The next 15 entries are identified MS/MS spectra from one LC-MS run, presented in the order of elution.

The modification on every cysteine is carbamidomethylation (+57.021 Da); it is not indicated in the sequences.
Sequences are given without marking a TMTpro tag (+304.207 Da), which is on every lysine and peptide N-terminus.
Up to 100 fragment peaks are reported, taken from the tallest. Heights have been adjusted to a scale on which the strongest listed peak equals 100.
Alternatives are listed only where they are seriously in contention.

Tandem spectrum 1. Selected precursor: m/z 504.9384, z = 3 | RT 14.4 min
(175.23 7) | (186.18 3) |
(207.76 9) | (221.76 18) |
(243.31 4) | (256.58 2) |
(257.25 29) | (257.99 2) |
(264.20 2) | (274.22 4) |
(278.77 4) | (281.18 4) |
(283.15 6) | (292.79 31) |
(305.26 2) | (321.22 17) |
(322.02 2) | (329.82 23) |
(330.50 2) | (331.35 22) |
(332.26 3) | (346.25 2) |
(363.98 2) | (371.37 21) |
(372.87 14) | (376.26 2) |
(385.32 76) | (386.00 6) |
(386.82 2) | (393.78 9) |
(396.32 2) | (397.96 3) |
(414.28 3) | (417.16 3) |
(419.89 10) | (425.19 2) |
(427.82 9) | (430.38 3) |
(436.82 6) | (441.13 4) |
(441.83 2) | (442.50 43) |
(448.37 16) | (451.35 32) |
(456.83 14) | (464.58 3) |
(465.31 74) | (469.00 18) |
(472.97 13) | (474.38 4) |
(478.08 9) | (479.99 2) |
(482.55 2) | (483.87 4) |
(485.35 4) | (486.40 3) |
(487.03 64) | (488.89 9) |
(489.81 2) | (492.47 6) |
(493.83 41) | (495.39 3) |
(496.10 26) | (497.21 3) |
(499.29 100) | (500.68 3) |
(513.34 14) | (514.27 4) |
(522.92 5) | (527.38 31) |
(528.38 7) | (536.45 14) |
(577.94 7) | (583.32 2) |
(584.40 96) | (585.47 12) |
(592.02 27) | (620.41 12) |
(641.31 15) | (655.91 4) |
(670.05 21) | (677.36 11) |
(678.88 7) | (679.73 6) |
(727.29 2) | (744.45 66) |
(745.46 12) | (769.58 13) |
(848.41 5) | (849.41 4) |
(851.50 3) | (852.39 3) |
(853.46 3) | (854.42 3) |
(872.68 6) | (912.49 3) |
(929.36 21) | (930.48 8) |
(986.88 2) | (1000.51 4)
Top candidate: HAAGQCGPVGVR
Chance of being right: 99%
Mass error: -1.2 ppm
Peak identities: 175.23 = y1; 274.22 = y2; 331.35 = y3; 430.38 = y4; 527.38 = y5; 744.45 = y7; 372.87 = y7++; 436.82 = y8++; 1000.51 = y10; 536.45 = y11++; 442.50 = b1; 221.76 = b1++; 513.34 = b2; 641.31 = b4; 321.22 = b4++; 769.58 = b5; 385.32 = b5++; 493.83 = b7++; 592.02 = b9++; 620.41 = b10++; 670.05 = b11++; 495.39 = b2-H2O; 414.28 = a1; 257.25 = b2++ or y2-NH3; 292.79 = y6++ or b3++; 465.31 = y9++ or b6++; 584.40 = y6 or b3; 929.36 = y9 or b6; 499.29 = parent-H2O+++; 514.27 = b2 isotope; 528.38 = y5 isotope; 745.46 = y7 isotope

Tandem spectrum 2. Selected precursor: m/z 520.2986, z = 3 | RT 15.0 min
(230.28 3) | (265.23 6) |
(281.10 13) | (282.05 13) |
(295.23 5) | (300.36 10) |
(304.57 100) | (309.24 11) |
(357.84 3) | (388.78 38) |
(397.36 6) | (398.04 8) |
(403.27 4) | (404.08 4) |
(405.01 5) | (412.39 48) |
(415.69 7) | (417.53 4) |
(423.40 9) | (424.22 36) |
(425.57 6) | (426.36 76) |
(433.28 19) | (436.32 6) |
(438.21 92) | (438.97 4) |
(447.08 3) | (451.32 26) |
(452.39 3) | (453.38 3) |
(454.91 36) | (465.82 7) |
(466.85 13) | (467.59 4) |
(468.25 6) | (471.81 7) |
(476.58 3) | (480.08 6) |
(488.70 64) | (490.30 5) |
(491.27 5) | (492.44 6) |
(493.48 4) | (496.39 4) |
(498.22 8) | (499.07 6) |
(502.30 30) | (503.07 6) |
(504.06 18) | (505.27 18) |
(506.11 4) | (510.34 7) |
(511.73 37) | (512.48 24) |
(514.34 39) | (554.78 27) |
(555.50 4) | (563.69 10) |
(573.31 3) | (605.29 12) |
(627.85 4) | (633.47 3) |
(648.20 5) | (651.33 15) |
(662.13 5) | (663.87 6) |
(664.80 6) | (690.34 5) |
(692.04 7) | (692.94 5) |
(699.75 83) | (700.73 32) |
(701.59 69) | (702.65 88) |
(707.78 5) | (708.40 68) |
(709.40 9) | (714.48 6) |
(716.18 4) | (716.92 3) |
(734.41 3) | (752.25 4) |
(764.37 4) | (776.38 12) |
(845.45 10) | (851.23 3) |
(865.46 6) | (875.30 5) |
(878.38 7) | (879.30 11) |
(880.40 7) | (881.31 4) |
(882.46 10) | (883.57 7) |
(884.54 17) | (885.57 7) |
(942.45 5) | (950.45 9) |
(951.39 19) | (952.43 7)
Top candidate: QSPPHGEAK
Chance of being right: 98%
Mass error: -1.3 ppm
Peak identities: 451.32 = y1; 651.33 = y3; 708.40 = y4; 845.45 = y5; 423.40 = y5++; 942.45 = y6; 563.69 = y8++; 433.28 = b1; 714.48 = b4; 426.36 = b5++; 454.91 = b6++; 502.30 = b2-H2O; 554.78 = b8++ or y8-H2O++; 514.34 = parent-H2O+++; 452.39 = y1 isotope; 709.40 = y4 isotope

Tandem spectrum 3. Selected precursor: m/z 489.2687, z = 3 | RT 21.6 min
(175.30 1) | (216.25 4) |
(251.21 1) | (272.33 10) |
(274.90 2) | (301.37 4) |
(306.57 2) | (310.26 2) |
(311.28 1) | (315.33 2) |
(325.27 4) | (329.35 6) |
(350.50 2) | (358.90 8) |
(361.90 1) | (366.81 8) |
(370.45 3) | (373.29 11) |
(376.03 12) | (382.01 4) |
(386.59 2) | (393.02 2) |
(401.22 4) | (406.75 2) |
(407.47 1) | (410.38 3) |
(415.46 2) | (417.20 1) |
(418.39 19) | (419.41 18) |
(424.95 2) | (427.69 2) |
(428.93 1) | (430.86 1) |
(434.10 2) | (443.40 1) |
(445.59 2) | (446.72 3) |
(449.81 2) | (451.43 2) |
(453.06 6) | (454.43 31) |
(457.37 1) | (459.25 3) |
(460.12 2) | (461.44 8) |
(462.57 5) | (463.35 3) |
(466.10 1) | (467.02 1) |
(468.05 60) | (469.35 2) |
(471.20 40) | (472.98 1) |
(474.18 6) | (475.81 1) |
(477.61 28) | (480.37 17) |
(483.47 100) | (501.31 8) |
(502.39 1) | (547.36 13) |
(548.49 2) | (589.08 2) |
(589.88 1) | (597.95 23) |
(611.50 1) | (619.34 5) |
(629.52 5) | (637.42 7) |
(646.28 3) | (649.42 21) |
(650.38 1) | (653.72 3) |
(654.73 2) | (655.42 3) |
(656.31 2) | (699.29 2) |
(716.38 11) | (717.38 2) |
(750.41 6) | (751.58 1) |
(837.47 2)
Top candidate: GTSSLSQQTPR
Chance of being right: 99%
Mass error: -1.0 ppm
Peak identities: 272.33 = y2; 373.29 = y3; 501.31 = y4; 629.52 = y5; 716.38 = y6; 358.90 = y6++; 415.46 = y7++; 637.42 = b4; 750.41 = b5; 376.03 = b5++; 837.47 = b6; 547.36 = b8++; 597.95 = b9++; 366.81 = b5-H2O++; 502.39 = y4 isotope; 717.38 = y6 isotope; 751.58 = b5 isotope

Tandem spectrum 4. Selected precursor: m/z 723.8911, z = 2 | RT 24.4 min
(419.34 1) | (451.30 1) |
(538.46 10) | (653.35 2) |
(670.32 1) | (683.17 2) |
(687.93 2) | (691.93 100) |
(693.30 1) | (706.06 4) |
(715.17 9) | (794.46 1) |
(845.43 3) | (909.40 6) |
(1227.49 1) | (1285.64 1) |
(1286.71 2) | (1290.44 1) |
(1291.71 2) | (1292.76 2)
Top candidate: NM[+15.9949]VEDSK
Chance of being right: 90%
Mass error: -0.3 ppm
Peak identities: 451.30 = y1; 538.46 = y2; 653.35 = y3; 794.46 = b4; 909.40 = b5; 715.17 = parent-H2O++

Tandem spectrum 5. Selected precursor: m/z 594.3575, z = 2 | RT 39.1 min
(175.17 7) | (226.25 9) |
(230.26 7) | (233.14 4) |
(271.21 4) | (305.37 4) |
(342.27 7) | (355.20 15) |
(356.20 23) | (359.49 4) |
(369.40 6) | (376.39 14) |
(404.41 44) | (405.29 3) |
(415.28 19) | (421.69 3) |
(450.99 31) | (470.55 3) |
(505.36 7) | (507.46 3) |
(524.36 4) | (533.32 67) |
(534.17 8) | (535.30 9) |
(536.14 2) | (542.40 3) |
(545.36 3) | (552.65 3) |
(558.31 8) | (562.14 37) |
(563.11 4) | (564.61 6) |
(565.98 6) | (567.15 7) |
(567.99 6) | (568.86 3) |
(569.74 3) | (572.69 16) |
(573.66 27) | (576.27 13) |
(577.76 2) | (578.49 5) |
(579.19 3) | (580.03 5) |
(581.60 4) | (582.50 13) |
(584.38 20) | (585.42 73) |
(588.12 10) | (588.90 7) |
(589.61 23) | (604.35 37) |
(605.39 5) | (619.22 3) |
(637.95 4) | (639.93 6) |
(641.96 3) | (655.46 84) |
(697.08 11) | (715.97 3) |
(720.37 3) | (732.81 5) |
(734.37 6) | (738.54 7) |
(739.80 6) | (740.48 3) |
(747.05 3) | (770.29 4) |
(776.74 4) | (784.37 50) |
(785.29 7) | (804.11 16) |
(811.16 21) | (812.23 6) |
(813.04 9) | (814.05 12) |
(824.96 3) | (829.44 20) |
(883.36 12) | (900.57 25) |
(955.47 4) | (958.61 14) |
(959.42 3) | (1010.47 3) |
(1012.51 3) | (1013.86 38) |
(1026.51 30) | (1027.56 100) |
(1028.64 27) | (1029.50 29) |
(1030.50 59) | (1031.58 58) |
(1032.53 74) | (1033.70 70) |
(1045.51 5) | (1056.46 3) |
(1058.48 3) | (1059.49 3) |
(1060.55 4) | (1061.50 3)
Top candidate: VEAPQALR
Chance of being right: 98%
Mass error: +0.8 ppm
Peak identities: 175.17 = y1; 584.38 = y5; 655.46 = y6; 784.37 = y7; 404.41 = b1; 533.32 = b2; 604.35 = b3; 829.44 = b5; 900.57 = b6; 271.21 = y2-NH3; 342.27 = y3-NH3; 376.39 = a1; 505.36 = a2; 576.27 = a3; 585.42 = parent-H2O++; 405.29 = b1 isotope; 534.17 = b2 isotope; 605.39 = b3 isotope; 785.29 = y7 isotope

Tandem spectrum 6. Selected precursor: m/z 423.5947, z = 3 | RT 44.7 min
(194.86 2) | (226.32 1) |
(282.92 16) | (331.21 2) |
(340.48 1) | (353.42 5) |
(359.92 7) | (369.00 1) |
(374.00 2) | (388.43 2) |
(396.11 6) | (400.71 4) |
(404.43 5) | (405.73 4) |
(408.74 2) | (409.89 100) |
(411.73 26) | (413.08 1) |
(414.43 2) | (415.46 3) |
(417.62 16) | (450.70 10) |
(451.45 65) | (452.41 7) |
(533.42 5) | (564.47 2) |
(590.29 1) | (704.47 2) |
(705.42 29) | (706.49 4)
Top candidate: GVFPLLYR
Chance of being right: 85%
Mass error: +0.7 ppm
Peak identities: 451.45 = y3; 564.47 = y4; 282.92 = y4++; 705.42 = b4; 353.42 = b4++; 409.89 = b5++; 417.62 = parent-H2O+++; 452.41 = y3 isotope; 706.49 = b4 isotope

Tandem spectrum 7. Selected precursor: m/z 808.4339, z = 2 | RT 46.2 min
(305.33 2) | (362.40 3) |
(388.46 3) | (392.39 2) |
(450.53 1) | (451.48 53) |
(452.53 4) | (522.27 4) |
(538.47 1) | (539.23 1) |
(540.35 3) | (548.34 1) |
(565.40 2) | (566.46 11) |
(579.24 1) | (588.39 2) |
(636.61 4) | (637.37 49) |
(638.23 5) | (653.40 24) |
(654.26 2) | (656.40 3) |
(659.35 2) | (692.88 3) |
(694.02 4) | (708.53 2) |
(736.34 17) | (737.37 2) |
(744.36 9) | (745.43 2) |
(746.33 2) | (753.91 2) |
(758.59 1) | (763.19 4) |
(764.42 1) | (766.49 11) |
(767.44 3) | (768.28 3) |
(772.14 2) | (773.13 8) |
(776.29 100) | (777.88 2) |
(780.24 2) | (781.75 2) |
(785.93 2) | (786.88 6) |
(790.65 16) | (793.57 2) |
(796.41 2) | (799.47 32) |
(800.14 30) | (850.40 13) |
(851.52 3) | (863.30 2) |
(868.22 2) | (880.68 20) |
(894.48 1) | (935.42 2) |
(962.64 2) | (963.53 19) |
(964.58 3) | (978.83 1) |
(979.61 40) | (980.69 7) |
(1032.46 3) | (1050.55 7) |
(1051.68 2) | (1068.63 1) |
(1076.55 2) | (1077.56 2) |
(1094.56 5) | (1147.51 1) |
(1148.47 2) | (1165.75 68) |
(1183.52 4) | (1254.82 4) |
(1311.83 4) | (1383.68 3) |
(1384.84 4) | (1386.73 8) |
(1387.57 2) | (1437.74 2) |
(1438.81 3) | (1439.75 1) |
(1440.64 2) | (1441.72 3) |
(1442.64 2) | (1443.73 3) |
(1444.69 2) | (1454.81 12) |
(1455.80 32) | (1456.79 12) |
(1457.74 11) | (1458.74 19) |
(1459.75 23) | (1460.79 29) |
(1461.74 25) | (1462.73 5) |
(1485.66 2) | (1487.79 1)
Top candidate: GCDVNLSDK
Chance of being right: 99%
Mass error: -0.0 ppm
Peak identities: 451.48 = y1; 566.46 = y2; 653.40 = y3; 766.49 = y4; 880.68 = y5; 979.61 = y6; 1094.56 = y7; 362.40 = b1; 522.27 = b2; 637.37 = b3; 736.34 = b4; 850.40 = b5; 963.53 = b6; 1050.55 = b7; 1165.75 = b8; 1032.46 = b7-H2O; 799.47 = parent-H2O++; 452.53 = y1 isotope; 638.23 = b3 isotope; 654.26 = y3 isotope; 737.37 = b4 isotope; 767.44 = y4 isotope; 851.52 = b5 isotope; 964.58 = b6 isotope; 980.69 = y6 isotope; 1051.68 = b7 isotope

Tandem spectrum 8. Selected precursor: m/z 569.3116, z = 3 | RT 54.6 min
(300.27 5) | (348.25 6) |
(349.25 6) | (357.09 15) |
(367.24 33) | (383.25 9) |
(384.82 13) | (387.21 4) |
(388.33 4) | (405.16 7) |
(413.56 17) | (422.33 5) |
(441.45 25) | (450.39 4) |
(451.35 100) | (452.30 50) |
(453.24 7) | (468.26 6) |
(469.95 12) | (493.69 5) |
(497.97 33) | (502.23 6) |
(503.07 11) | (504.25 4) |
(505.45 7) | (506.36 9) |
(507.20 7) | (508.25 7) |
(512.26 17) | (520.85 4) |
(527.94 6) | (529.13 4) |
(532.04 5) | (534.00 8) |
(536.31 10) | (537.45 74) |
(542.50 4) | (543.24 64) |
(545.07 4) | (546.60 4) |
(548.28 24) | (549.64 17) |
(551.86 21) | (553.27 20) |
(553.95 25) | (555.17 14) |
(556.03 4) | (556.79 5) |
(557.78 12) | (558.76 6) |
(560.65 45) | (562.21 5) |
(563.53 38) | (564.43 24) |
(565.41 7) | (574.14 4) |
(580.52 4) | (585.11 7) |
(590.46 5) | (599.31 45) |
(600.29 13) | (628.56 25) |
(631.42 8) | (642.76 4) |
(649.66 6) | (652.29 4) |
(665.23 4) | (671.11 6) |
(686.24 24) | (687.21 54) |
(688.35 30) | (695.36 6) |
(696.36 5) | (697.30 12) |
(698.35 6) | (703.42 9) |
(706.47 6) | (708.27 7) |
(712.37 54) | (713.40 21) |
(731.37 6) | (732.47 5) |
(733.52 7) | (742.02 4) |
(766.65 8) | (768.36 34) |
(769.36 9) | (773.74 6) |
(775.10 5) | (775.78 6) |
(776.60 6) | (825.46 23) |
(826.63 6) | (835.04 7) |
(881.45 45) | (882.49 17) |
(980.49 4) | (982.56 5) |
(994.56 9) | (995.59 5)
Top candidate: YNDALIISEHAR
Chance of being right: 99%
Mass error: +0.6 ppm
Peak identities: 383.25 = y3; 512.26 = y4; 599.31 = y5; 712.37 = y6; 357.09 = y6++; 825.46 = y7; 469.95 = y8++; 468.26 = b1; 697.30 = b3; 768.36 = b4; 881.45 = b5; 994.56 = b6; 497.97 = b6++; 766.65 = b11++; 413.56 = y7++ or y11+++; 563.53 = parent-H2O+++; 600.29 = y5 isotope; 698.35 = b3 isotope; 713.40 = y6 isotope; 769.36 = b4 isotope; 826.63 = y7 isotope; 882.49 = b5 isotope; 995.59 = b6 isotope

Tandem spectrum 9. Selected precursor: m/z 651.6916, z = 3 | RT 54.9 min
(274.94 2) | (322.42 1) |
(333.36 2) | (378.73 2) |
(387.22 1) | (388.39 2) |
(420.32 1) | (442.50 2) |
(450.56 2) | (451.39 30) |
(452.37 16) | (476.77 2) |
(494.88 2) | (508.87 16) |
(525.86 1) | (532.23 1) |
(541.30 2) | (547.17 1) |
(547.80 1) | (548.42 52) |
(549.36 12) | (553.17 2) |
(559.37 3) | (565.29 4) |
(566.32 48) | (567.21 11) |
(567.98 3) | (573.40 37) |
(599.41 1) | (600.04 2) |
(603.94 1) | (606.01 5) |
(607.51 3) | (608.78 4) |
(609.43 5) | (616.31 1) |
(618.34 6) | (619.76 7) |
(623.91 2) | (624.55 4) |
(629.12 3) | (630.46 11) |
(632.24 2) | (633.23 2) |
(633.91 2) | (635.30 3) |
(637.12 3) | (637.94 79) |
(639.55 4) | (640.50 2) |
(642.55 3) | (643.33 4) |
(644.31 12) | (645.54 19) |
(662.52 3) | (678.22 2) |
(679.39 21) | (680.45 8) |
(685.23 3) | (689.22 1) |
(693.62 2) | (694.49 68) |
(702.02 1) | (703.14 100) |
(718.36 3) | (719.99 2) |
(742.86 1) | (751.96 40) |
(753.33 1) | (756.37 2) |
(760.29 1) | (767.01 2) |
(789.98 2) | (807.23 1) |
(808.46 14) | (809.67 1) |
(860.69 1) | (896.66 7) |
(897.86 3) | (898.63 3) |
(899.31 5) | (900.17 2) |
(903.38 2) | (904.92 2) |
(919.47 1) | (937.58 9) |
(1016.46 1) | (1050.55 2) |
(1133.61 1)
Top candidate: HSNLM[+15.9949]LEELDK
Chance of being right: 99%
Mass error: -0.2 ppm
Peak identities: 451.39 = y1; 566.32 = y2; 679.39 = y3; 808.46 = y4; 937.58 = y5; 1050.55 = y6; 643.33 = b3; 378.73 = b4++; 903.38 = b5; 508.87 = b6++; 573.40 = b7++; 637.94 = b8++; 694.49 = b9++; 751.96 = b10++; 567.21 = y2 isotope; 680.45 = y3 isotope

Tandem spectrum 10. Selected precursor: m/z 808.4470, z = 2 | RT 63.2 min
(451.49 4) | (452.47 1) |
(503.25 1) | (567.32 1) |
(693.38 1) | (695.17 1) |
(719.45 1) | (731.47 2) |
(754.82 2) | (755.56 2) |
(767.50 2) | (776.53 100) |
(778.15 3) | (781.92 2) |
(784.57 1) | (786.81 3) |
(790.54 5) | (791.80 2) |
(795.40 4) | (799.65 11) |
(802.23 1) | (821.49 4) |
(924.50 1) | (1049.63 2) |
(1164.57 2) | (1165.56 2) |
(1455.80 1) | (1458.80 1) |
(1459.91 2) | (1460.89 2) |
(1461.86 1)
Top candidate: M[+15.9949]DLDEQLK
Chance of being right: 90%
Mass error: +0.6 ppm
Peak identities: 451.49 = y1; 821.49 = y4; 1049.63 = y6; 567.32 = b2; 795.40 = b4; 1165.56 = b7; 767.50 = a4; 799.65 = parent-H2O++; 452.47 = y1 isotope

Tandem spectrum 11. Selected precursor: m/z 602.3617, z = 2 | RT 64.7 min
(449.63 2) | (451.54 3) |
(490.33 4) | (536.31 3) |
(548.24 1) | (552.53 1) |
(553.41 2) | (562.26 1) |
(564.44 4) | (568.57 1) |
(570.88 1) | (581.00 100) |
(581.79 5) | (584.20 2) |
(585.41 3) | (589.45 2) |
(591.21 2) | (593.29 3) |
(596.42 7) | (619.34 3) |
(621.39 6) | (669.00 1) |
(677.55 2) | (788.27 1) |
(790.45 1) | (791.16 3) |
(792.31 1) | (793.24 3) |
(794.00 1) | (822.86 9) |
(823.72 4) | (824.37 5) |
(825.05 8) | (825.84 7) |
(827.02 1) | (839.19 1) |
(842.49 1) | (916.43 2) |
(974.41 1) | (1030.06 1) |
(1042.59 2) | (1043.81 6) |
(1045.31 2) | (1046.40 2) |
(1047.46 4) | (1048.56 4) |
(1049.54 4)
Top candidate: GWAPTVLR
Chance of being right: 90%
Mass error: -0.7 ppm
Peak identities: 585.41 = y5; 619.34 = b3; 916.43 = b6; 824.37 = y7-H2O

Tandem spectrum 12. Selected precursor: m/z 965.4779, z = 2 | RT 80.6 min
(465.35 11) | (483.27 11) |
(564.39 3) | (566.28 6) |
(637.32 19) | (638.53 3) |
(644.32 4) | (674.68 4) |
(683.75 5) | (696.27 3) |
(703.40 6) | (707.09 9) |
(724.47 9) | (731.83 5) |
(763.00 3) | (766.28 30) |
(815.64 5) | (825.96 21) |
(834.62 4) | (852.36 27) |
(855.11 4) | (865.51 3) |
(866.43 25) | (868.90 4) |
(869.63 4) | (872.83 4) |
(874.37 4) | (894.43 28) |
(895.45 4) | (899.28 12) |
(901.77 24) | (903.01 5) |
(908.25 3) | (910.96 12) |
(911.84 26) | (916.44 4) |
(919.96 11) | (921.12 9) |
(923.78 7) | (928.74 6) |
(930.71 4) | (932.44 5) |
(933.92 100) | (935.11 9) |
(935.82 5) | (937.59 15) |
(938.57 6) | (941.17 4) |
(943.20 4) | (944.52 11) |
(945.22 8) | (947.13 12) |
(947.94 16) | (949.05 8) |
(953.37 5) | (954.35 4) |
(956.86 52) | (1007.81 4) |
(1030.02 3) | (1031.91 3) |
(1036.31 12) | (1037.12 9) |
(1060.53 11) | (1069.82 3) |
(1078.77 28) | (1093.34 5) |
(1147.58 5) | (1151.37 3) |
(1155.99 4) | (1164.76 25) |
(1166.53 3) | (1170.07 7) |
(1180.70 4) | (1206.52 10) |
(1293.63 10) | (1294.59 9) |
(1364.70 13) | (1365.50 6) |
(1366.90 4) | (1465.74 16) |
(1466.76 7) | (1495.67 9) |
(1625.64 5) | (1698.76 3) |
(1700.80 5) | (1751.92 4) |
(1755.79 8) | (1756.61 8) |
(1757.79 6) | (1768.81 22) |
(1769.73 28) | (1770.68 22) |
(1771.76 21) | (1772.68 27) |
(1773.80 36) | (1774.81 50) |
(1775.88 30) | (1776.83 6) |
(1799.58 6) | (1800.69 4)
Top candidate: CTAEQALQCEFLR
Chance of being right: 98%
Mass error: +0.2 ppm
Peak identities: 564.39 = y4; 852.36 = y6; 483.27 = y7++; 1164.76 = y9; 1293.63 = y10; 1364.70 = y11; 1465.74 = y12; 465.35 = b1; 566.28 = b2; 637.32 = b3; 766.28 = b4; 894.43 = b5; 1206.52 = b8; 1495.67 = b10; 1755.79 = b12; 1147.58 = y9-NH3; 1060.53 = b7-H2O; 1625.64 = b11-NH3; 866.43 = a5; 724.47 = y5 or y12-H2O++; 956.86 = parent-H2O++; 895.45 = b5 isotope; 1294.59 = y10 isotope; 1365.50 = y11 isotope; 1466.76 = y12 isotope; 1756.61 = b12 isotope

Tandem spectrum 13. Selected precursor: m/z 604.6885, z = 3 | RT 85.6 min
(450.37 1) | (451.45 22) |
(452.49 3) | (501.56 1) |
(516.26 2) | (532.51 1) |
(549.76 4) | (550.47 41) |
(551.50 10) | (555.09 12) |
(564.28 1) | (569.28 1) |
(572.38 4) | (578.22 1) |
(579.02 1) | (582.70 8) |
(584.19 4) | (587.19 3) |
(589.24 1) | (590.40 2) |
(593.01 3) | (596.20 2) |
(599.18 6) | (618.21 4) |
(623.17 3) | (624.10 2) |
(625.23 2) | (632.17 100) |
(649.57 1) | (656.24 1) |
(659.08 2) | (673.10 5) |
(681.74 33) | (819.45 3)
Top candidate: WQSITENVVK
Chance of being right: 90%
Mass error: -0.1 ppm
Peak identities: 451.45 = y1; 550.47 = y2; 819.45 = b4; 582.70 = b7++; 632.17 = b8++; 681.74 = b9++; 452.49 = y1 isotope; 551.50 = y2 isotope

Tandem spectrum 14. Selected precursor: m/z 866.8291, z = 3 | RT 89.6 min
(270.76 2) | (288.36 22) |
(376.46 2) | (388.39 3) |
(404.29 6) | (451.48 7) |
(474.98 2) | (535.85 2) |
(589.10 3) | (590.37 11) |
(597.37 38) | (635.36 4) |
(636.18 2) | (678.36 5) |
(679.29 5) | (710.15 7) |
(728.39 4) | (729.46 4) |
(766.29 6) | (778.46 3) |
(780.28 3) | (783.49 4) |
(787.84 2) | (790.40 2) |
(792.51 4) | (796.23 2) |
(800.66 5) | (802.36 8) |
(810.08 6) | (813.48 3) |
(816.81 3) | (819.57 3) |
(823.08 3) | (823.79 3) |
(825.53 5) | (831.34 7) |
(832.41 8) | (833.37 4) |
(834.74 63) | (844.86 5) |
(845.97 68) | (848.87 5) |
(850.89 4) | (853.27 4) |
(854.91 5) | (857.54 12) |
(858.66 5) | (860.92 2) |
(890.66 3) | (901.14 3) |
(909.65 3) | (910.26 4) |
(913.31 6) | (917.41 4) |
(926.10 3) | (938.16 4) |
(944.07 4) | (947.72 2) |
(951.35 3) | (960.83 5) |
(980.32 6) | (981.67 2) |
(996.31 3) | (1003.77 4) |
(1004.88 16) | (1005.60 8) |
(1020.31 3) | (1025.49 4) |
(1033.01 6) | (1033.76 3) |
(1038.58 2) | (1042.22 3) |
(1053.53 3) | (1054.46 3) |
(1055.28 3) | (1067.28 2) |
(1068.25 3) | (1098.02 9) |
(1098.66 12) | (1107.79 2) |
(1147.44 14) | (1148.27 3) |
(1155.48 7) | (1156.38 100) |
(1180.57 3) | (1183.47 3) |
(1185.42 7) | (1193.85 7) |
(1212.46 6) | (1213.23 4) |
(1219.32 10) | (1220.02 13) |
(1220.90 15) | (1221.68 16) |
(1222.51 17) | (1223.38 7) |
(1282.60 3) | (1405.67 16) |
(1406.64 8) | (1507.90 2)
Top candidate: VADNGKPQLSSLTYIDIR
Chance of being right: 99%
Mass error: -0.7 ppm
Peak identities: 288.36 = y2; 1180.57 = y10; 1405.67 = y12; 1004.88 = y15++; 1098.02 = y17++; 404.29 = b1; 590.37 = b3; 1193.85 = b6; 597.37 = b6++; 810.08 = b10++; 1042.22 = b14++; 1156.38 = b16++; 1147.44 = b16-H2O++; 1406.64 = y12 isotope

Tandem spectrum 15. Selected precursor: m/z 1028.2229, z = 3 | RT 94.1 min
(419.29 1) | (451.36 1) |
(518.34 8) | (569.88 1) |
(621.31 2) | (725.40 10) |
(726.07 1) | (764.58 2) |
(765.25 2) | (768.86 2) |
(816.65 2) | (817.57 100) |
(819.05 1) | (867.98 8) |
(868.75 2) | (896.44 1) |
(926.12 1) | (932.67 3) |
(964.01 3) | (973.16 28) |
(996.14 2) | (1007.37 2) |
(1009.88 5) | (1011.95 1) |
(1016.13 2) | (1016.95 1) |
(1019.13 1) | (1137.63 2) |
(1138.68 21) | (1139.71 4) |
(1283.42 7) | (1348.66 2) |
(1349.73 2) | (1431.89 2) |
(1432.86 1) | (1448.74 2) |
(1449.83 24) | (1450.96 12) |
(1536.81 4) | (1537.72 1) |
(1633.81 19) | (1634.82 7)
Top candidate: NVPPPSIEPLTPPPQYDEVQEK
Chance of being right: 90%
Mass error: -1.7 ppm
Peak identities: 451.36 = y1; 1536.81 = y10; 1633.81 = y11; 817.57 = y11++; 867.98 = y12++; 973.16 = y14++; 1283.42 = y20++; 419.29 = b1; 518.34 = b2; 1138.68 = b8; 1449.83 = b11; 725.40 = b11++; 964.01 = y14-H2O++; 1139.71 = b8 isotope; 1450.96 = b11 isotope; 1537.72 = y10 isotope; 1634.82 = y11 isotope

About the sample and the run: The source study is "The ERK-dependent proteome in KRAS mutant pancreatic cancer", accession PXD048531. The material is from Homo sapiens. Digestion enzyme: trypsin. Run on Orbitrap Fusion Lumos, fragmented with CID. Fragment masses are of low resolution, good to about 0.5 m/z.